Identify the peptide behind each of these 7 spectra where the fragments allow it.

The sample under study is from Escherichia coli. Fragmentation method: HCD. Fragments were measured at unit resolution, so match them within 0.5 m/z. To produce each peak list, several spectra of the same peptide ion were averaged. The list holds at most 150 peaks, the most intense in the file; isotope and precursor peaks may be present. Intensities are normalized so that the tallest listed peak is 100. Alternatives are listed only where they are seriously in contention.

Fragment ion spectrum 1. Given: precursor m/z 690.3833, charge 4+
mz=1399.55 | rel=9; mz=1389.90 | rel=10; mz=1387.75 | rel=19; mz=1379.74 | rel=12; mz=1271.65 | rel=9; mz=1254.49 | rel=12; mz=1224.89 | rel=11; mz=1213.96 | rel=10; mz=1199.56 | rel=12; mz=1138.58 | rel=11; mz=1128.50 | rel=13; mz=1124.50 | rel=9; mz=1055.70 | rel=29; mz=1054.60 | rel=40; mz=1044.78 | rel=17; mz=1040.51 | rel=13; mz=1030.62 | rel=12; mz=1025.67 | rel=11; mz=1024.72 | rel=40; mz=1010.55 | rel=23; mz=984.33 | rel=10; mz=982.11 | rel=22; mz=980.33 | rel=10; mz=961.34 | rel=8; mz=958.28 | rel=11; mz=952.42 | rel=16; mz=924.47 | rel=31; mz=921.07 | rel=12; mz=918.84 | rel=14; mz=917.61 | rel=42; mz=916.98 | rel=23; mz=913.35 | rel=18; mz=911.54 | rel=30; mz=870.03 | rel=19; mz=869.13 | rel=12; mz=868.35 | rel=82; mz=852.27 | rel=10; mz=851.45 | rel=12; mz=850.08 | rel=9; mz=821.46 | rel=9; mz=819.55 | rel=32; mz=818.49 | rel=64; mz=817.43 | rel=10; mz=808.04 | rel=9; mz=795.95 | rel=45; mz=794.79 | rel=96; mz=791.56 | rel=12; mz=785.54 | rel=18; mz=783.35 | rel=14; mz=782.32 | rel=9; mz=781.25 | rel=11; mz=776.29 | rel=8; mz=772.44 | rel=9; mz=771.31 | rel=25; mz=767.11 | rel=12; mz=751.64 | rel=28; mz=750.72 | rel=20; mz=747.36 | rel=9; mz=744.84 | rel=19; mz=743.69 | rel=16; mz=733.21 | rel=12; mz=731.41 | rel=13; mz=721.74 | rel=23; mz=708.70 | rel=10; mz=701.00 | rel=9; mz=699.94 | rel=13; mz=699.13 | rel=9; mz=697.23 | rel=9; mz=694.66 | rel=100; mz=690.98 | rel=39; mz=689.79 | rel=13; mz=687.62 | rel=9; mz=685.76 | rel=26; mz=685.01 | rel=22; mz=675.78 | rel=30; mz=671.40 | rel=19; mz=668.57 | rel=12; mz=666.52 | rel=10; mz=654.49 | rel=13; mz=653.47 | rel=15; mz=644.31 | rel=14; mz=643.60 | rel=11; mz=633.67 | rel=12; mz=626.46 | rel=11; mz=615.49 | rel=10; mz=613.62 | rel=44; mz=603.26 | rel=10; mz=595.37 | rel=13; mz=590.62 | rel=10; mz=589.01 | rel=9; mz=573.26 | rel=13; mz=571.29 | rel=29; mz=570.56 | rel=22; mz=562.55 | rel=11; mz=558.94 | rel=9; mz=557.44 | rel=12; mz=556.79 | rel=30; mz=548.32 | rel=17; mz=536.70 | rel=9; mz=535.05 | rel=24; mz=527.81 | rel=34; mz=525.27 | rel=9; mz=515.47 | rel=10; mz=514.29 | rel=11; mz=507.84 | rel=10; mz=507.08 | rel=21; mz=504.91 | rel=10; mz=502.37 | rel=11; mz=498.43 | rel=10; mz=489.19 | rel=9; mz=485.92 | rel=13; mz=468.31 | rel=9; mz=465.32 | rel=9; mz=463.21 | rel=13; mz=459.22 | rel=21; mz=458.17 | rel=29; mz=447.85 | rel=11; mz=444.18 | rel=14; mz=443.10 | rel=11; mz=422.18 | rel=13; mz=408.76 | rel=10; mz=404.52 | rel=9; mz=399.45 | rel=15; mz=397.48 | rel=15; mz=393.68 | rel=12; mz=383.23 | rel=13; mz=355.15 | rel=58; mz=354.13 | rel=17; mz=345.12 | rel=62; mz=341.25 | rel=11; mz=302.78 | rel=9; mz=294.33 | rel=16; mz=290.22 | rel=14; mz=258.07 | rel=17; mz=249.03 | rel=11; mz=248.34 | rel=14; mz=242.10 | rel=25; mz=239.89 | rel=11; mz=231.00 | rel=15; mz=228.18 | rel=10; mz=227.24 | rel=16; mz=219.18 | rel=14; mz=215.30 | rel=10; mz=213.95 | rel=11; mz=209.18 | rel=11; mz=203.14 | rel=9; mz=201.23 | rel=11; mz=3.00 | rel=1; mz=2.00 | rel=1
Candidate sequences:
1) LIQLWEQLFSIYGIHVGQMLLTR | 0.99
Backbone bonds with an ion: 11 of 22
Residues whose order the peaks leave open: W5-Q7, S10-I11, Y12-I14, G17-M19, L20-R23
Peak annotations: y12^2 at 694.66, y14^2 at 794.79, y15^2 at 868.35, y7 at 818.49, b3 at 355.15, y8 at 917.61, b8 at 1024.72, y9 at 1054.60, y9^2 at 527.81, y7 M+1 at 819.55, y16^2 at 924.47, b7 at 911.54, y9 M+1 at 1055.70, y12 at 1387.75, b2 at 227.24, b8 M+1 at 1025.67, b2-H2O at 209.18, a5 at 626.46, y4 at 502.37, b4 at 468.31

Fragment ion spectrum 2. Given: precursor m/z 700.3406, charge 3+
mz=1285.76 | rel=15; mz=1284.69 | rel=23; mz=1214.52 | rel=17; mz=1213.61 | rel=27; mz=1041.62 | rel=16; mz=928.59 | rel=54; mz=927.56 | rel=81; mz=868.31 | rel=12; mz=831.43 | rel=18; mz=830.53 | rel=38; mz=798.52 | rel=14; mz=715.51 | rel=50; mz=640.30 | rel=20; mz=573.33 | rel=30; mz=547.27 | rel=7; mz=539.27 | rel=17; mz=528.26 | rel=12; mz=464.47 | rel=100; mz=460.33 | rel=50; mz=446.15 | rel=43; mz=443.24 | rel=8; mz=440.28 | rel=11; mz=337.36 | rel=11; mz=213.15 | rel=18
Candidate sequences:
1) GAQN[Deamidated]GC[Carbamidomethyl]IIAGDNPDAALALEK | 0.85
2) another sequence or form | 0.15
Backbone bonds with an ion: 8 of 20
Residues whose order the peaks leave open: G1-I8, G10-D11, A18-K21
Peak annotations: y9^2 at 464.47, y9 at 927.56, y9 M+1 at 928.59, y7 at 715.51, y4 at 460.33, y8 at 830.53, y5 at 573.33, y12 at 1213.61, y13 at 1284.69, y8 M+1 at 831.43, y12 M+1 at 1214.52, y10 at 1041.62, y13 M+1 at 1285.76, y4-NH3 at 443.24

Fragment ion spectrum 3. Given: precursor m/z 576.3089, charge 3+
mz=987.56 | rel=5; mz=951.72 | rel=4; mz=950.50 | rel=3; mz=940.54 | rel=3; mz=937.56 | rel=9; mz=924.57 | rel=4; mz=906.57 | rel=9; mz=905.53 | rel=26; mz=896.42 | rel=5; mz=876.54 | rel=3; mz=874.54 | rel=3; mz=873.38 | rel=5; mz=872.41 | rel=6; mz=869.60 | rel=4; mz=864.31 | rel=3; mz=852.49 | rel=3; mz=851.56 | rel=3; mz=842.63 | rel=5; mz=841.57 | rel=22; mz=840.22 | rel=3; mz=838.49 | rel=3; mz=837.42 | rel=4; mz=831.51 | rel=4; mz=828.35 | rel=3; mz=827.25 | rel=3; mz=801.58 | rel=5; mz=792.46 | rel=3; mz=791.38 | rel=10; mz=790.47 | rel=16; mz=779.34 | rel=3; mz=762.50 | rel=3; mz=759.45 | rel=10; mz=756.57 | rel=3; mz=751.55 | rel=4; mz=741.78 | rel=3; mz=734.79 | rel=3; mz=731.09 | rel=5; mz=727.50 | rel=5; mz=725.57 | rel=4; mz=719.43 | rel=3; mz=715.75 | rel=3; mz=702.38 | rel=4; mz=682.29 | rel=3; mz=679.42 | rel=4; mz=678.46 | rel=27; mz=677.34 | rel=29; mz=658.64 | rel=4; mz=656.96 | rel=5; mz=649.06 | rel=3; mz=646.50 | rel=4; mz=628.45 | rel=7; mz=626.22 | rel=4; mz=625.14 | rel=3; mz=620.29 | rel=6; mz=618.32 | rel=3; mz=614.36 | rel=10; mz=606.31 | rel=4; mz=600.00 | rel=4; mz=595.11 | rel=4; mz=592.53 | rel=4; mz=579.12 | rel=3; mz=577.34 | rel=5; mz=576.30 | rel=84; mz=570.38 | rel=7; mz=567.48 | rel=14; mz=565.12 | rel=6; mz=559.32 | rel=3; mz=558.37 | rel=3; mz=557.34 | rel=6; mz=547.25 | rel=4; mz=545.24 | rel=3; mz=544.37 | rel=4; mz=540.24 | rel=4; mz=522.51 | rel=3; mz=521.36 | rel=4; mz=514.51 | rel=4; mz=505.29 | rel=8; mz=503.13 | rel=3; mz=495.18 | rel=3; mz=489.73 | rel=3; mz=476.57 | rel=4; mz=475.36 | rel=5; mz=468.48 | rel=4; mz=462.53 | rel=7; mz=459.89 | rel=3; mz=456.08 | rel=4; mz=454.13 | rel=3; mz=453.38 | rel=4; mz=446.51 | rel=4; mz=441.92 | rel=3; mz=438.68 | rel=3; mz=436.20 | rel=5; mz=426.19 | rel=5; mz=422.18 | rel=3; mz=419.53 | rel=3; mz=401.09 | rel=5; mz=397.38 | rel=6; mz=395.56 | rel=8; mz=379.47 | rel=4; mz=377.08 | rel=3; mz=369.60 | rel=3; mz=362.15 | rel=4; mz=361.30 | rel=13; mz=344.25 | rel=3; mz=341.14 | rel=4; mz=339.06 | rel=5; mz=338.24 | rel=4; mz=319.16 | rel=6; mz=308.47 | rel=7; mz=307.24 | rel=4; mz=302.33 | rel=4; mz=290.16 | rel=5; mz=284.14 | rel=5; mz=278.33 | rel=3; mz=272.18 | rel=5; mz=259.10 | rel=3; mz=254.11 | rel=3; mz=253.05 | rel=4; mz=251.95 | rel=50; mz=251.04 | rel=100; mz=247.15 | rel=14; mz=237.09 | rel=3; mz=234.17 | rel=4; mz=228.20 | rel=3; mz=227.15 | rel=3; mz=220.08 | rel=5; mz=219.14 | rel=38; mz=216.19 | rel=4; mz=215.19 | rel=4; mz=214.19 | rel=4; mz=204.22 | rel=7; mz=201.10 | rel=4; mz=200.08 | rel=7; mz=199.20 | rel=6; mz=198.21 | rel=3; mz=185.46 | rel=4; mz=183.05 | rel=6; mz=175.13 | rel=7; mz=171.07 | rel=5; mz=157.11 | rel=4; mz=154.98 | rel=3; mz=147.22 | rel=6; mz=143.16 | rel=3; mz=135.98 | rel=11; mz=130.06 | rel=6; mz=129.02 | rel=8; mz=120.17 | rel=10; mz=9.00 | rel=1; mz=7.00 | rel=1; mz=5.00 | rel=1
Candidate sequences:
1) HQIAAVGLFLGDGDSVK | 0.90
Backbone bonds with an ion: 4 of 16
Residues whose order the peaks leave open: H1-A5, V6-L10, G11-D12, G13-V16
Peak annotations: y7 at 677.34, b8 or y8 at 790.47, b3-H2O at 361.30, F immonium at 120.17, b9 or y9 at 937.56, y5 at 505.29, y1 at 147.22, b5 at 521.36, b3-H2O M+1 at 362.15

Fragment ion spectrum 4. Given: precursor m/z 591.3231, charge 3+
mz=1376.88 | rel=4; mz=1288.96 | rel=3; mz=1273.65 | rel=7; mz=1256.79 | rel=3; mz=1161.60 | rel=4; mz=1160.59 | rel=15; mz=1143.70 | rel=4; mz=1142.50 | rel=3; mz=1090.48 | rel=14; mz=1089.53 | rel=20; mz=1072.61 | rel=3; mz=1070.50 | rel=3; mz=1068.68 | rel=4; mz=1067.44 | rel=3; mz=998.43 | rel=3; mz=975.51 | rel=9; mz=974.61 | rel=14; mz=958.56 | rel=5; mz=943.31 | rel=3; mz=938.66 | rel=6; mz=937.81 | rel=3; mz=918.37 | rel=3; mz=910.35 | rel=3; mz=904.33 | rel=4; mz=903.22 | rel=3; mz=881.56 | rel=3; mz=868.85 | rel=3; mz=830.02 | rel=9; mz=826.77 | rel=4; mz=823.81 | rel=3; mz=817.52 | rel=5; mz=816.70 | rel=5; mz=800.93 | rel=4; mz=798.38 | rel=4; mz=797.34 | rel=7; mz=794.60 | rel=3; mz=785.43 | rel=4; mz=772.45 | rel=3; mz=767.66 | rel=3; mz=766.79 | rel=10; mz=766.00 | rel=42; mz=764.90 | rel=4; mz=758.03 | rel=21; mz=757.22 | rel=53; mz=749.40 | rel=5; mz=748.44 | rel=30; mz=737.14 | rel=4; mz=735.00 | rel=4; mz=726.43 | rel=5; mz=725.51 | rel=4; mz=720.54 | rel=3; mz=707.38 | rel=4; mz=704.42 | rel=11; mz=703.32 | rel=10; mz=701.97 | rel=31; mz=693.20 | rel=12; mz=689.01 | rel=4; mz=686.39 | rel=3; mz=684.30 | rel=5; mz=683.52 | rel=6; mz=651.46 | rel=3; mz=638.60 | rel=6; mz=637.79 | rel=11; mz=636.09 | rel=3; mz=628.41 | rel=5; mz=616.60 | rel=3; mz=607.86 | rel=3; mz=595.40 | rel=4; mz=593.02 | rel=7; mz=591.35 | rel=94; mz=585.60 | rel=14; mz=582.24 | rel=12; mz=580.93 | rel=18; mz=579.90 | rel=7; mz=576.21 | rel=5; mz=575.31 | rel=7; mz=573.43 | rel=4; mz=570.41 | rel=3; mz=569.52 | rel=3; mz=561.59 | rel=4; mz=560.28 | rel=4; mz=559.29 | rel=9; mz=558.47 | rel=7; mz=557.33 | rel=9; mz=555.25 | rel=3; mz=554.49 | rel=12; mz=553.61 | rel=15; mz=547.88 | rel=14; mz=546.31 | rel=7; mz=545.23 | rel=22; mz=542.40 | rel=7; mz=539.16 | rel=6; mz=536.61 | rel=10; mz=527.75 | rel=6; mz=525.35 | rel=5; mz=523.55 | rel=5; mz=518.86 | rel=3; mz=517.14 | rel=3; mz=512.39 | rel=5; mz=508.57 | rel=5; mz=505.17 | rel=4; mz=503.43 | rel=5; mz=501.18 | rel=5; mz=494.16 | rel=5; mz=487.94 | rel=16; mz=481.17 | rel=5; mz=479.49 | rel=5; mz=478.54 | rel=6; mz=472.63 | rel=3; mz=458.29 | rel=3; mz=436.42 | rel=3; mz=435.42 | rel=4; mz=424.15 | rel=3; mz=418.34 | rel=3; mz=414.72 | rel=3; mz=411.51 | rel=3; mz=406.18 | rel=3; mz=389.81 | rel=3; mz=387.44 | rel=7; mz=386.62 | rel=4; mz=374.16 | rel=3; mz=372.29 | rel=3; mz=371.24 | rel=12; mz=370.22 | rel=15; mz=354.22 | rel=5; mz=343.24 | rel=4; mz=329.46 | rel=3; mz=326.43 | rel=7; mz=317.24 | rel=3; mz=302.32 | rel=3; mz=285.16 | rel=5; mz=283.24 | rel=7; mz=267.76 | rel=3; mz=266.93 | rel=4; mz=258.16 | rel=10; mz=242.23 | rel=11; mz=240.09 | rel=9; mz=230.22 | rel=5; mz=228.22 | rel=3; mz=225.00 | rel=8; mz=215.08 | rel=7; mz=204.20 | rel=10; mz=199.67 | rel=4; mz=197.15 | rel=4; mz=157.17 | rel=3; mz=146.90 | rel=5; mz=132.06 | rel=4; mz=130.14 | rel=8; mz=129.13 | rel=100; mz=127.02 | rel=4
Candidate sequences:
1) LKQELAN[Deamidated]GTLKQENGK | 0.90
2) LKQELANGTLKQEN[Deamidated]GK | 0.05
Backbone bonds with an ion: 10 of 15
Residues whose order the peaks leave open: G8-L10, Q12-N14, G15-K16
Peak annotations (top candidate): y1-H2O at 129.13, y14^2 at 766.00, y13^2 at 701.97, y10^2 at 545.23, y10 at 1089.53, y11^2 at 580.93, y9^2 at 487.94, y15^3 at 553.61, y11 at 1160.59, b3 at 370.22, p-H2O^3 at 585.60, y9 at 974.61, y10 M+1 at 1090.48, y12^2 at 637.79, b2 at 242.23, y2 at 204.20, y6 at 703.32, y9 M+1 at 975.51, y15^2 at 830.02, y5-H2O at 557.33, y5 at 575.31, y12 at 1273.65, y11 M+1 at 1161.60

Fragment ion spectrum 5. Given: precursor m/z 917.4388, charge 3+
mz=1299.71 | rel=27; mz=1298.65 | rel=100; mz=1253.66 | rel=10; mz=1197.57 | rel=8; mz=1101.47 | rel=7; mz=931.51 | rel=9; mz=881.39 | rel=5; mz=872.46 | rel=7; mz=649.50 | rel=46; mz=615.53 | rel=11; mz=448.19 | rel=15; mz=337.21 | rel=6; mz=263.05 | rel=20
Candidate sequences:
1) DFTTPGVTIFM[Oxidation]QVPSYGDELQNFK | 0.60
2) another sequence or form | 0.40
Peak annotations: y5 at 649.50, b2 at 263.05, b4-NH3 at 448.19

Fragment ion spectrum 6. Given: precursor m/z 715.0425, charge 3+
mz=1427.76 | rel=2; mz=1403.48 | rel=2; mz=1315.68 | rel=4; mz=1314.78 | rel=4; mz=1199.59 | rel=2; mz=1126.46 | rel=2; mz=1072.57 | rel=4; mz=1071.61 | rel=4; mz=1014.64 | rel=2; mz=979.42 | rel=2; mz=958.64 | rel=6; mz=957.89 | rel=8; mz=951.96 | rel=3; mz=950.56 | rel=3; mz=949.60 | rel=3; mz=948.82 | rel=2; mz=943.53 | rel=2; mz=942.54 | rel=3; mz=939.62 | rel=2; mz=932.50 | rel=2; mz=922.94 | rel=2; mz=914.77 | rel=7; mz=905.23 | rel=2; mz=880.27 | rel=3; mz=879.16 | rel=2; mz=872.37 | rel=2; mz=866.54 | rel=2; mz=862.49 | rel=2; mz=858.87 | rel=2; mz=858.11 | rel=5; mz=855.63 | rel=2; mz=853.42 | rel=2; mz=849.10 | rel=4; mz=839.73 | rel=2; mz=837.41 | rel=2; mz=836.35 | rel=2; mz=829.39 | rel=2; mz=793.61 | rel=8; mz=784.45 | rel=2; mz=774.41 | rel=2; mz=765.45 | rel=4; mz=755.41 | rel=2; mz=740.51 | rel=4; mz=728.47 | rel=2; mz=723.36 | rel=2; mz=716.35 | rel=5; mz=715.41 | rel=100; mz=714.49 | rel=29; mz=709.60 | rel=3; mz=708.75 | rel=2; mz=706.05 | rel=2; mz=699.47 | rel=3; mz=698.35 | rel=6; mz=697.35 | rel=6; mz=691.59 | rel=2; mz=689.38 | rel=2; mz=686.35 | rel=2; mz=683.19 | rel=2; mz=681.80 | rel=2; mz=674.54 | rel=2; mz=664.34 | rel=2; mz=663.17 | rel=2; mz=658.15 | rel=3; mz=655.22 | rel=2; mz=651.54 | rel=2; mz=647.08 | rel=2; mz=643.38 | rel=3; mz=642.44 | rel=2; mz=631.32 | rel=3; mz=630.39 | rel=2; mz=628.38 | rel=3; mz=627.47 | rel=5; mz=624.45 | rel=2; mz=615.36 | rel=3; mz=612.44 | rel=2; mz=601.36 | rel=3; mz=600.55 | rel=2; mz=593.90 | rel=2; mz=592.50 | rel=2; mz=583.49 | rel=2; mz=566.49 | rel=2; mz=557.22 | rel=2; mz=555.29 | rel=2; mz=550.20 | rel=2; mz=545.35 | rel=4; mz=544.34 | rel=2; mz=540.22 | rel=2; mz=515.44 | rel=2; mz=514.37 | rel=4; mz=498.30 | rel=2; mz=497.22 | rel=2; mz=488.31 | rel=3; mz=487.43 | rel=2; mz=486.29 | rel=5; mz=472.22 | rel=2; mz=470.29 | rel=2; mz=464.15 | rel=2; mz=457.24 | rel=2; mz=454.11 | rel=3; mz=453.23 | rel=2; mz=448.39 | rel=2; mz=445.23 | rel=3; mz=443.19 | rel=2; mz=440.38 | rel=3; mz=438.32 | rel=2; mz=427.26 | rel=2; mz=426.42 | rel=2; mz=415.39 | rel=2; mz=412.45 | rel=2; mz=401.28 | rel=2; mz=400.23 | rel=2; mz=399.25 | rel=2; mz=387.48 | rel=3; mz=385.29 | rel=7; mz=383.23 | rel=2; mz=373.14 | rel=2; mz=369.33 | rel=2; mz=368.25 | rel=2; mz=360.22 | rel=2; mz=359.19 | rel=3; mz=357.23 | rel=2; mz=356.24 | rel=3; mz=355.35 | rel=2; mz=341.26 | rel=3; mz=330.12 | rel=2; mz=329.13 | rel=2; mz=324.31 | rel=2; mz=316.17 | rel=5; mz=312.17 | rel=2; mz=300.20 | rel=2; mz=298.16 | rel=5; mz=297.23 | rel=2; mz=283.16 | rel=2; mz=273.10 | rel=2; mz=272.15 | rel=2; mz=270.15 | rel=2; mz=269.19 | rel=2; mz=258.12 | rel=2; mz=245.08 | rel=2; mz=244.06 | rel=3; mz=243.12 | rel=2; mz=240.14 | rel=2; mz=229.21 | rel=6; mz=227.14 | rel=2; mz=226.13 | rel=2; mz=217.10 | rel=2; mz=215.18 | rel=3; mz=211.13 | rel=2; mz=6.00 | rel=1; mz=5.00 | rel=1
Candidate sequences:
1) N[Deamidated]LSLESAIDKESDLLEPLR | 0.99
Backbone bonds with an ion: 15 of 18
Residues whose order the peaks leave open: S6-A7, P17-R19
Peak annotations: y17^2 at 957.89, y14^2 at 793.61, y3 at 385.29, y16^2 at 914.77, b2 at 229.21, b3 at 316.17, b3-H2O at 298.16, y15^2 at 858.11, y5 at 627.47, y4 at 514.37, y11 at 1314.78, b10 at 1072.57, y9 at 1071.61, y6 at 740.51, y11 M+1 at 1315.68, y11^2 at 658.15, b16^2 at 880.27, b11^2 at 601.36, y8 at 942.54, y12 at 1427.76, y7 at 855.63, b2-H2O at 211.13, y3-NH3 at 368.25, y18^2 at 1014.64, y10^2 at 600.55, b8 at 829.39

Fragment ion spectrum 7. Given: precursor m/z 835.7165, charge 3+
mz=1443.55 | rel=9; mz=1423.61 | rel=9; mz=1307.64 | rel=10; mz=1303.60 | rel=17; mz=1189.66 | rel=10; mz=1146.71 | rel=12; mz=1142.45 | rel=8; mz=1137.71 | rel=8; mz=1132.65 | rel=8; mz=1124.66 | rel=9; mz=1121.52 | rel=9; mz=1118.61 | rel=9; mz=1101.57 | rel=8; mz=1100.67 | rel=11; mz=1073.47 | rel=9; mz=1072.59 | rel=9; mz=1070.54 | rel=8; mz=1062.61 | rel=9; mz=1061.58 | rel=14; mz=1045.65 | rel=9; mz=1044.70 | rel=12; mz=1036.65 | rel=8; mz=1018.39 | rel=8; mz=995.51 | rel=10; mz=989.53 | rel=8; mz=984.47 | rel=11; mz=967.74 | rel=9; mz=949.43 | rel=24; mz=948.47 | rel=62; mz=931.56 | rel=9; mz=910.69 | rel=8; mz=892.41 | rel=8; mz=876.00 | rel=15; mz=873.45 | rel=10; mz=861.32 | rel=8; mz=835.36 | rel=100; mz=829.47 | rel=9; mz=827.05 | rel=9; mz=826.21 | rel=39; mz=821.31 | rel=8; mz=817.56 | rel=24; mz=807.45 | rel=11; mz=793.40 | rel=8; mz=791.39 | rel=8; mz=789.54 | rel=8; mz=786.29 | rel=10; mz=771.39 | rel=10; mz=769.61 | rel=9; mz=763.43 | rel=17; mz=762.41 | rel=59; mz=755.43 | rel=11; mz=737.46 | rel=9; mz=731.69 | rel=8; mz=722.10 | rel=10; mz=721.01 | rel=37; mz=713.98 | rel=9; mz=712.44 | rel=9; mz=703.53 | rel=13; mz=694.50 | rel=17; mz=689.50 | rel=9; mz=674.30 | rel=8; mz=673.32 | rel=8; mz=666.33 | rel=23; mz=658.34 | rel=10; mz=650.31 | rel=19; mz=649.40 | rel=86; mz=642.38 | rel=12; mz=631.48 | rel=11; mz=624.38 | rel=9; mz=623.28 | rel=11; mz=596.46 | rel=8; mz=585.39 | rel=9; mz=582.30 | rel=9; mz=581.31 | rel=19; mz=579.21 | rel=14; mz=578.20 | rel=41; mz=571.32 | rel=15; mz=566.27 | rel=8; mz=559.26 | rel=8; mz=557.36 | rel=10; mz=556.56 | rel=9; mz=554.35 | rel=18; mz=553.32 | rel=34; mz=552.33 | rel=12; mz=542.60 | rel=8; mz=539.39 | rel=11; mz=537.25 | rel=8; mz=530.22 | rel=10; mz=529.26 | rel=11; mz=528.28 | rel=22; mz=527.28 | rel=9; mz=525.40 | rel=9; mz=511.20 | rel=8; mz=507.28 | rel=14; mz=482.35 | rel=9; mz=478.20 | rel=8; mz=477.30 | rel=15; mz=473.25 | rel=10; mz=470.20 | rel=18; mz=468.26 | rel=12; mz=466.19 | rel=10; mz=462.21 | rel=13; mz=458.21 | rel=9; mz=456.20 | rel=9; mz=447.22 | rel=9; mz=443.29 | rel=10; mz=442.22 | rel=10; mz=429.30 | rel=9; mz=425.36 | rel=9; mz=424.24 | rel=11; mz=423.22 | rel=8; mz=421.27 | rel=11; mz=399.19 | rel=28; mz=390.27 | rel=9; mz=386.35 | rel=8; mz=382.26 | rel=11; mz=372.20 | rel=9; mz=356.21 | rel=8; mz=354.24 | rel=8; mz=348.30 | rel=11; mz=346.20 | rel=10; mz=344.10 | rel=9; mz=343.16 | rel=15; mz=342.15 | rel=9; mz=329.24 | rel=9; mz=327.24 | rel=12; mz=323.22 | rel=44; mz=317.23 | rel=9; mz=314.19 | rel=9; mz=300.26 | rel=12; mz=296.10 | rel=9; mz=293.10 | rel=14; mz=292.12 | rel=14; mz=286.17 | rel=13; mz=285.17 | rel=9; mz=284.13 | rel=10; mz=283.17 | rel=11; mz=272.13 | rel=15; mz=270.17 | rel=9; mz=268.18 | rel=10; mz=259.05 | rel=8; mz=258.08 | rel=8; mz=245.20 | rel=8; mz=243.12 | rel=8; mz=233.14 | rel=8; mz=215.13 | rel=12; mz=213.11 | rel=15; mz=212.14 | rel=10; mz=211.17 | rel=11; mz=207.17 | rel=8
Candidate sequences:
1) GAYEMAYSQQEN[Deamidated]ALWLATSQSR | 0.99
Backbone bonds with an ion: 14 of 21
Residues whose order the peaks leave open: G1-Y3, Q9-N12, Q20-R22
Peak annotations: y6 at 649.40, y8 at 948.47, y7 at 762.41, y5 at 578.20, y8 M+1 at 949.43, y6 M+1 at 650.31, y7 M+1 at 763.43, y4 at 477.30, y9 at 1061.58, b3 at 292.12, y5 M+1 at 579.21, b5 at 552.33, b6 at 623.28, b4 at 421.27, b8 at 873.45, b7 at 786.29, y3 at 390.27, y9 M+1 at 1062.61, y10 at 1132.65